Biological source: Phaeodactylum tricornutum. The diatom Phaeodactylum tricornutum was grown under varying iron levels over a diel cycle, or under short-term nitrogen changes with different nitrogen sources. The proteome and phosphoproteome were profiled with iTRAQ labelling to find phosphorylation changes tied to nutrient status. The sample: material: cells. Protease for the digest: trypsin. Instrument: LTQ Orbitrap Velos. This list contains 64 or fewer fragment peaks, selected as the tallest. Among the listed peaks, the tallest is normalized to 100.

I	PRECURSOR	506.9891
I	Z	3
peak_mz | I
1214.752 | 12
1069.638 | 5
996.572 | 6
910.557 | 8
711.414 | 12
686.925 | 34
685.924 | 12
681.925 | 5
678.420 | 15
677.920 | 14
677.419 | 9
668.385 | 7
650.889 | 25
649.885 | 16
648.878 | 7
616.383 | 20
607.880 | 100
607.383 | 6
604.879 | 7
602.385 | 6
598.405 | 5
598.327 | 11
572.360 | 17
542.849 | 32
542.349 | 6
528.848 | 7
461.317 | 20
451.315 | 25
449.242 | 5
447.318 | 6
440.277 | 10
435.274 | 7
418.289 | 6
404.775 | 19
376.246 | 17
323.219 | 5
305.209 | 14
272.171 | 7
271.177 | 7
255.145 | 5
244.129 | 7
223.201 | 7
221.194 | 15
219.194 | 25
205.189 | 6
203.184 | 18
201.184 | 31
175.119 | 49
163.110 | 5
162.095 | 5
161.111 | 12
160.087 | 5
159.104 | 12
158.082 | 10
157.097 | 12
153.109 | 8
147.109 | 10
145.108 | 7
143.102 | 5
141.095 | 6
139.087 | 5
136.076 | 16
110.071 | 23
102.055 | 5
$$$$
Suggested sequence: (+304.21)-AK(+304.21)LYFLR
Reliability: 0.99
Modifications: an iTRAQ 8-plex tag on the N-terminus and an iTRAQ 8-plex tag on K2
Elemental formula: C59[13C]14H119N17[15N]2O15
Calculated mass: 1517.9543 Da
Matched intensity: 29%
Bonds covered: 6 of 6
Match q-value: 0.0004
Protein's organism: Phaeodactylum tricornutum
Precursor neutral mass: 1517.945 Da
Peak identities: imm(Y) = 136.08; y1 = 175.12; y2-NH3 = 271.18; tag ion = 305.21; b1 = 376.25; b2 2+ = 404.78; y3 = 435.27; b3 2+ = 461.32; b4 2+ = 542.85; y6 2+ = 572.36; y4 = 598.33; b5-H2O 2+ = 607.38; b5 2+ = 616.38; y5 = 711.41